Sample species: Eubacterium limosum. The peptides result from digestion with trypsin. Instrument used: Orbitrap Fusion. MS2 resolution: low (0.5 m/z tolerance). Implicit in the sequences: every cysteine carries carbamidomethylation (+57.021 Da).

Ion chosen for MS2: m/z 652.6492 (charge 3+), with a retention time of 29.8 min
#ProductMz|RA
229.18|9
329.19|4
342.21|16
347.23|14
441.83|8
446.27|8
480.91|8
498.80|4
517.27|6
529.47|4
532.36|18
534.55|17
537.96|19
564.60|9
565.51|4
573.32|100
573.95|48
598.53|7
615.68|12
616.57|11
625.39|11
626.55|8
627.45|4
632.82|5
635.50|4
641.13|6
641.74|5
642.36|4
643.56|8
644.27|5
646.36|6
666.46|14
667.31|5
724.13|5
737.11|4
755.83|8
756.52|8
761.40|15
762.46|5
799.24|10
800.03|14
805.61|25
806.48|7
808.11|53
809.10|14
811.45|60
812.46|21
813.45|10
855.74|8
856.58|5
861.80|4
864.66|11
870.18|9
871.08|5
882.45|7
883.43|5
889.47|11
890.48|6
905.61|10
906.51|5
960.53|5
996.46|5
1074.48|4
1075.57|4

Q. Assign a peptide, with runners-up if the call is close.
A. VEIPADWANAQDEAVEAK (99%)

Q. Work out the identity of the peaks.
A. 347.23 is y3 +EAK | 446.27 is y4 +V | 517.27 is y5 +A | 646.36 is y6 +E | 761.40 is y7 +D | 889.47 is y8 +Q | 960.53 is y9 +A | 480.91 is y9^2 | 1074.48 is y10 +N | 537.96 is y10^2 | 573.32 is y11^2 +A | 666.46 is y12^2 +W | 808.11 is y15^2 +PAD | 864.66 is y16^2 +I | 229.18 is b2 +VE | 342.21 is b3 +I | 625.39 is b6 +PAD | 811.45 is b7 +W | 882.45 is b8 +A | 996.46 is b9 +N | 498.80 is b9^2 | 534.55 is b10^2 +A | 598.53 is b11^2 +Q | 805.61 is b15^2 | 870.18 is b16^2 +E | 905.61 is b17^2 +A | 329.19 is y3-18 | 762.46 is y7 iso1 | 812.46 is b7 iso1 | 883.43 is b8 iso1 | 890.48 is y8 iso1

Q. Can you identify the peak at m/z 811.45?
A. For m/z 811.45, the assignment is b7: the first 7 residues (VEIPADW), charge 1+.

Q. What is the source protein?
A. Pyruvate:ferredoxin oxidoreductase (nifJ, A0AAC9W427), residues 616 to 633.